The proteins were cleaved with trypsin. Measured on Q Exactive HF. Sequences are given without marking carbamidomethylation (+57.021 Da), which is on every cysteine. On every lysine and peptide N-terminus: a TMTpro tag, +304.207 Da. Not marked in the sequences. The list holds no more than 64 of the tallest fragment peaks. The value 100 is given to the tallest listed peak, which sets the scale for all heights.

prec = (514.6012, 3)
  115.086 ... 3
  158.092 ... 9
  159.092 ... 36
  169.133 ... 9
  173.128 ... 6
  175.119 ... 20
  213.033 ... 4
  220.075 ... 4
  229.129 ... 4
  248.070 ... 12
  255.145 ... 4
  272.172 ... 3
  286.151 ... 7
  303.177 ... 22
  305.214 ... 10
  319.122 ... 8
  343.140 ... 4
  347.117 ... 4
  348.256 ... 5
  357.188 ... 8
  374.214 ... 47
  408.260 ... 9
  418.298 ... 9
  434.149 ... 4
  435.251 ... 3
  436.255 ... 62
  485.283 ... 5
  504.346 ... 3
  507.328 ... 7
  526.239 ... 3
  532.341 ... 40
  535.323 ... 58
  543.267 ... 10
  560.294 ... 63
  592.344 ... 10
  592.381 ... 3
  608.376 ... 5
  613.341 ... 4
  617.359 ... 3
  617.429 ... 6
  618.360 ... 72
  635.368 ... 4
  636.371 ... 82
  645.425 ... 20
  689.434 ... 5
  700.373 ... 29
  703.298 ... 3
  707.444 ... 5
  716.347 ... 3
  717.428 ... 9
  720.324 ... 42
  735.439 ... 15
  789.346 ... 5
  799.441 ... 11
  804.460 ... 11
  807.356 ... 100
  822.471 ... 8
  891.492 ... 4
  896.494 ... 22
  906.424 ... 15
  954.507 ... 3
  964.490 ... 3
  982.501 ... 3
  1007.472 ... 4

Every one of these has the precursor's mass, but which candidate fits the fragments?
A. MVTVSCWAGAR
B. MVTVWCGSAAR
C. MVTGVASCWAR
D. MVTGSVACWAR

It is A, MVTVSCWAGAR.

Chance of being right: 0.99
Ions assigned:
y7 807.356
b3 636.371
b3-H2O 618.360
y5 560.294
b1 436.255
b2 535.323
y4 374.214
y6 720.324
imm W 159.092
y3 303.177
y1 175.119
b4 735.439
y8 906.424
internal SC 248.070
b5-H2O 804.460
y5-NH3 543.267
cleaved tag 305.214
y1-NH3 158.092
b4-H2O 717.428
a1 408.260
b5 822.471
y4-NH3 357.188
internal CW-CO 319.122
a2 507.328
y3-NH3 286.151
a3 608.376
a4 707.444
y7-H2O 789.346
internal CW 347.117
internal SCW 434.149
y9 1007.472
internal SC-CO 220.075
y2-NH3 229.129
y6-NH3 703.298
b6 982.501
b6-H2O 964.490
a6 954.507
Probable co-eluting peptide: LNIPVSQVNPR, charge 3, m/z 514.31; its peaks: y2 272.172, y4 485.283, b2 532.341, y5 613.341, b3 645.425, y6 700.373, y7 799.441, y8 896.494